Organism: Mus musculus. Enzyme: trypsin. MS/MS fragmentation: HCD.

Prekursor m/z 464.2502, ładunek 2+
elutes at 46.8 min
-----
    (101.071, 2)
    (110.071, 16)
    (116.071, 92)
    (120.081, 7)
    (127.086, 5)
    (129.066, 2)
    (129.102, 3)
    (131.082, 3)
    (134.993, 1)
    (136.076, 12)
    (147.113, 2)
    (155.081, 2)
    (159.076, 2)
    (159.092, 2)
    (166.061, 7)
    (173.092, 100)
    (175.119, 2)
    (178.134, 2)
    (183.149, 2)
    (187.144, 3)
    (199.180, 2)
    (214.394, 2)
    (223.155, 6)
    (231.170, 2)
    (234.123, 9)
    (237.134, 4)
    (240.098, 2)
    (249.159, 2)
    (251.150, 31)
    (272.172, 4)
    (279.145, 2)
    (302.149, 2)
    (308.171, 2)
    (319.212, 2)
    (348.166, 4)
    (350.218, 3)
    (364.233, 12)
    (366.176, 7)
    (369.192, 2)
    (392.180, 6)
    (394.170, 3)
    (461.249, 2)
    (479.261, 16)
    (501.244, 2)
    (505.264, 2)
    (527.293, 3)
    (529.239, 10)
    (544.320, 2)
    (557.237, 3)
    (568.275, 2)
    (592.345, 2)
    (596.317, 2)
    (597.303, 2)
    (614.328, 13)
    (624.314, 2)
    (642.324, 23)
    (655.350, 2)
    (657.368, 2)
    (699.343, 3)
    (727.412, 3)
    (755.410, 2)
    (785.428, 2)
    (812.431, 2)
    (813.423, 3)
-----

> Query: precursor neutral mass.
That works out to 926.486 Da: (m/z − 1.00728) × 2.

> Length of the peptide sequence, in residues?
The peptide is 8 residues long.

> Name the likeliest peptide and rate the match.
LHLDYIGP
How sure: 99%

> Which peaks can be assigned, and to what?
Imm-H 110.071; y1 116.071; Imm-Y 136.076; y2-H2O 155.081; y2 173.092; a2 223.155; b2 251.150; b3 364.233; int(HLD) 366.176; int(LDY) 392.180; b4-H2O 461.249; b4 479.261; int(LDYI) 505.264; int(HLDY) 529.239; a5 614.328; b5-H2O 624.314; b5 642.324; a6 727.412; b6 755.410; b7 812.431

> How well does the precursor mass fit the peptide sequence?
The deviation from the calculated m/z of 464.2504 is -0.3 ppm.

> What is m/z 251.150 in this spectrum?
m/z 251.150 represents b2, namely the first 2 residues (LH), charge 1+.

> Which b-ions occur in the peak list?
b2, b3, b4, b5, b6 and b7.

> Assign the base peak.
m/z 173.092, ion y2, the last 2 residues (GP), charge 1+.